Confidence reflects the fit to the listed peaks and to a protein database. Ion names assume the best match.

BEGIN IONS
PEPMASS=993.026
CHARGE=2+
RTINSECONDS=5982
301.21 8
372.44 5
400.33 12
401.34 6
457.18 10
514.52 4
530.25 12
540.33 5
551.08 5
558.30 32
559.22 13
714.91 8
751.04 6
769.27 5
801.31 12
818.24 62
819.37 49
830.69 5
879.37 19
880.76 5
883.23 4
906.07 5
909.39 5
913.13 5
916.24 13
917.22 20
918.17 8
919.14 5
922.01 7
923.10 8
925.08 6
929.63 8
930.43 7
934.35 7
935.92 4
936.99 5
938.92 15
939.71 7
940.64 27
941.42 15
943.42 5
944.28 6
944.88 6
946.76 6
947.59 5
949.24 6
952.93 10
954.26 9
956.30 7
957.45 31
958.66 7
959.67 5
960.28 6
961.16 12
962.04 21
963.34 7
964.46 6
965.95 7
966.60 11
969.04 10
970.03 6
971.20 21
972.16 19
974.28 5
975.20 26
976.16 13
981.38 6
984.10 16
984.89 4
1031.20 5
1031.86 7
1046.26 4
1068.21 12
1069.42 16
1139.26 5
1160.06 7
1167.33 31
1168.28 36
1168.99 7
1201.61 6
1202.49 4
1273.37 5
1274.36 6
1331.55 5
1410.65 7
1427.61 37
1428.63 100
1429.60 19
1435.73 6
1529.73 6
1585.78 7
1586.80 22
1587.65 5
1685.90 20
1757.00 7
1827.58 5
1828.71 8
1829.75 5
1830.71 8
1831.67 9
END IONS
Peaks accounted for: y5 at 551.08 | y8 +PGI at 818.24 | y9 +V at 917.22 | y15 at 1273.37 | y17 +PG at 1427.61 | y19 +GT at 1585.78 | b1 +[+229.1629]-A at 301.21 | b2 +V at 400.33 | b3 +G at 457.18 | b4 +T at 558.30 | b7 +PGG at 769.27 | b9 +GG at 883.23 | b10 +G at 940.64 | b12 +GA at 1068.21 | b13 +V at 1167.33 | y8-17 at 801.31 | y17-17 at 1410.65 | b4-18 at 540.33 | a4 at 530.25 | p-18^2+ at 984.10 | b4 13C at 559.22 | y9 13C at 918.17
Putative IDs:
  [+229.1629]-AVGTPGGGGGGAVPGISAMSR 0.99
Mods: a TMT 6/10/11-plex tag on the N-terminus | Chemical formula: C80[13C]4H142N25[15N]O27S | Explained intensity: 29% | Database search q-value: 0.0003 | Protein's organism: Homo sapiens | Neutral mass: 1984.037 Da

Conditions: The sample was prepared from Homo sapiens. Recorded for this sample: run type: fraction series; material: hiPSC-derived pancreatic endocrine cells and adult pancreatic islets (mixed in TMT pool); extract: basic pH reversed-phase peptide fraction. Proteins were subjected to digestion with trypsin. Recorded with CID fragmentation (instrument: Orbitrap Fusion). Expect fragment mass errors of up to 0.5 m/z.